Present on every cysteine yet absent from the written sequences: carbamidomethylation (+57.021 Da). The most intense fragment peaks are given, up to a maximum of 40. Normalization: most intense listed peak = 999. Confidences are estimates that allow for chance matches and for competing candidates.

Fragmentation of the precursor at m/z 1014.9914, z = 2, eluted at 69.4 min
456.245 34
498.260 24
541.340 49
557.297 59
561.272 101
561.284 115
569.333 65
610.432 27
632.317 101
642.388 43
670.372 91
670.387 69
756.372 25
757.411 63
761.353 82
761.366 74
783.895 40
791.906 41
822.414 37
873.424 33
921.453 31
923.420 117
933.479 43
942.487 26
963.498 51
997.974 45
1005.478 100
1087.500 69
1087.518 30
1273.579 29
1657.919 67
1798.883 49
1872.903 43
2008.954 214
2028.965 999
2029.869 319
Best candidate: GVEGIITSNAYYEAPW[Dioxidation]AR
Match probability: 85%
Could also be: other, 15%
Modified residues: dioxidation on W16
Precursor mass error: +4.6 ppm
Backbone bonds with an ion: 9 of 17
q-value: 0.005
Source protein: Virion protein (A0A6M4B745)
Position in protein: 90-107
Precursor neutral mass: 2027.968 Da
Order taken from the database: G1-V2, E3-I5, N9-A10, P15-R18
Identified fragments:
| m/z | ion |
|---|---|
| 456.245 | b5 |
| 561.272 | y4 |
| 569.333 | b6 |
| 632.317 | y5 |
| 670.372 | b7 |
| 757.411 | b8 |
| 761.353 | y6 |
| 942.487 | b10 |
| 1087.500 | y8 |
| 1872.903 | y16 |
| 2028.965 | p |

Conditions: The protease here was trypsin. The mass spectrometer was timsTOF HT.